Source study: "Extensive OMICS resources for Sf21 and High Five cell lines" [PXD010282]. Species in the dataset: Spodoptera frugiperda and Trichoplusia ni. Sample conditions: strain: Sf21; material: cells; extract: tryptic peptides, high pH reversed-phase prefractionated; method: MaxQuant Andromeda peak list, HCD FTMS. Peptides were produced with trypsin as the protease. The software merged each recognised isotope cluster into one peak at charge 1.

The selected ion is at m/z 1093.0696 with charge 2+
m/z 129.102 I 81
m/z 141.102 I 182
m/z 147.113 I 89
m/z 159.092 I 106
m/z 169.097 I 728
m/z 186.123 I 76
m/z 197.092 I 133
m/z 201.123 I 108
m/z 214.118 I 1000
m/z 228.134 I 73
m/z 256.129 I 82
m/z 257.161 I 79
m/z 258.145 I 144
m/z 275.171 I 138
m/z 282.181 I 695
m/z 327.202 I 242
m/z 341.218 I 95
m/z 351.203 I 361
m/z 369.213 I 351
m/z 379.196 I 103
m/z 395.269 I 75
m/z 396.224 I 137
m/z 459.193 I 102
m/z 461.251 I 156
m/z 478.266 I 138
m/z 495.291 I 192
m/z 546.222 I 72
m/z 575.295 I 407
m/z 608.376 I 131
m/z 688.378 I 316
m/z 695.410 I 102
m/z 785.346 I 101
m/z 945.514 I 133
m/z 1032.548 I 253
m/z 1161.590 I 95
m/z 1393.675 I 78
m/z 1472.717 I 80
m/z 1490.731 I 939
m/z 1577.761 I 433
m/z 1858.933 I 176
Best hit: VNLPALSPTMESGSIINWQK (confident)
Mods: none
Monoisotopic mass: 2184.1249 Da
Share of listed intensity explained: 92%
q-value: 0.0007
Observed mass: 2184.125 Da
Residues the ladder does not order: V1-N2, P4-A5, T9-M10, G13-I15
Interpreted peaks:
129.10: y1-H2O
141.10: int. PA-CO
147.11: y1
159.09: Imm-W
169.10: int. PA
186.12: a2
197.09: b2-NH3
201.12: int. LS
214.12: b2
228.13: int. NL
257.16: y2-H2O
258.15: y2-NH3
275.17: y2
282.18: int. LPA
327.20: b3
341.22: int. IIN
369.21: int. PALS
396.22: int. NLPA
459.19: int. PTME
461.25: y3
478.27: b5-NH3
495.29: b5
546.22: int. PTMES
575.30: y4
608.38: b6
688.38: y5
695.41: b7
945.51: y8
1032.55: y9
1161.59: y10
1393.68: y12
1472.72: y13-H2O
1490.73: y13
1577.76: y14
1858.93: y17